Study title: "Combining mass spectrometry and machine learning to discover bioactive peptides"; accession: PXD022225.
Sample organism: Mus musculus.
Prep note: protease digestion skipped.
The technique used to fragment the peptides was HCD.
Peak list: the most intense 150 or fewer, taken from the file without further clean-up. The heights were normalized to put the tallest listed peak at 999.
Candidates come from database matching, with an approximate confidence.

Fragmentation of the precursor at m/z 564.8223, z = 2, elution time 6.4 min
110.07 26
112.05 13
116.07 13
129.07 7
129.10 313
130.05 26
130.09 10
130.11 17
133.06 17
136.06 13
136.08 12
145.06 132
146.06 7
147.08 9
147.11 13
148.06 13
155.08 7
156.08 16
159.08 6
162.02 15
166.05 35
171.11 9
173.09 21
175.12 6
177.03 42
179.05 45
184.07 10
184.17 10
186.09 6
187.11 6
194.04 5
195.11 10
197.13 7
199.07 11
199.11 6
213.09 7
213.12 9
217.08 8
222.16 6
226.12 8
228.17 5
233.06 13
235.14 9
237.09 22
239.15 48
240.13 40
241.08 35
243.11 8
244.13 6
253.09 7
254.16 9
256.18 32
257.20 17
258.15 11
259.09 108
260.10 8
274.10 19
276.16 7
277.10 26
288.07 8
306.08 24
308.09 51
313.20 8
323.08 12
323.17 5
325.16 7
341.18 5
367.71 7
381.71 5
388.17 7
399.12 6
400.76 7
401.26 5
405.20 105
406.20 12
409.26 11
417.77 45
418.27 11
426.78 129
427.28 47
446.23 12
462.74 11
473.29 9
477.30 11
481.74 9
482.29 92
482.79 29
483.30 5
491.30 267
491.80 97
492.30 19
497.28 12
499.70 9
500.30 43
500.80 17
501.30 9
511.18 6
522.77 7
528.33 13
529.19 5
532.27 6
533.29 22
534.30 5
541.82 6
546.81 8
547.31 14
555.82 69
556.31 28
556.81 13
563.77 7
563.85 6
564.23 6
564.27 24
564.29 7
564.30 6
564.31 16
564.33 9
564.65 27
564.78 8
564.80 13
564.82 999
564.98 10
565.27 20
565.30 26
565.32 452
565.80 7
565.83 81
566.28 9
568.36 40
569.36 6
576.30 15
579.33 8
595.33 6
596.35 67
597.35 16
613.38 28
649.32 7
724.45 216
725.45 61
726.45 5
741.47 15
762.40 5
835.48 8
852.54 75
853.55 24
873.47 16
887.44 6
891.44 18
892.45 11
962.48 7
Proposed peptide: VRGPSVKKEE (0.99)
Explained intensity: 57%
Protein match: B-cell receptor-associated protein 31 (Bcap31, Q61335)
Species: Mus musculus
Peak annotations:
m/z 148.06: y1
m/z 277.10: y2
m/z 405.20: y3
m/z 533.29: y4
m/z 873.47: y8
m/z 256.18: b2
m/z 313.20: b3
m/z 497.28: b5
m/z 596.35: b6
m/z 724.45: b7
m/z 852.54: b8
m/z 426.78: b8++
m/z 491.30: b9++
m/z 130.05: y1-H2O
m/z 259.09: y2-H2O
m/z 388.17: y3-NH3
m/z 239.15: b2-NH3
m/z 579.33: b6-NH3
m/z 417.77: b8-H2O++
m/z 482.29: b9-H2O++
m/z 568.36: a6
m/z 555.82: precursor-H2O++
m/z 556.31: precursor-NH3++
m/z 564.82: precursor++
m/z 155.08: GP internal
m/z 187.11: SV internal
m/z 228.17: VK internal
m/z 240.13: KE-H2O internal
m/z 257.20: KK internal
m/z 258.15: KE internal
m/z 341.18: GPSV internal
m/z 260.10: y2-H2O isotope
m/z 406.20: y3 isotope
m/z 418.27: b8-H2O++ isotope
m/z 427.28: b8++ isotope
m/z 482.79: b9-H2O++ isotope
m/z 483.30: b9-H2O++ 2nd isotope
m/z 491.80: b9++ isotope
m/z 492.30: b9++ 2nd isotope
m/z 534.30: y4 isotope
m/z 556.81: precursor-NH3++ isotope
m/z 569.36: a6 isotope
m/z 597.35: b6 isotope
m/z 725.45: b7 isotope
m/z 726.45: b7 2nd isotope
m/z 853.55: b8 isotope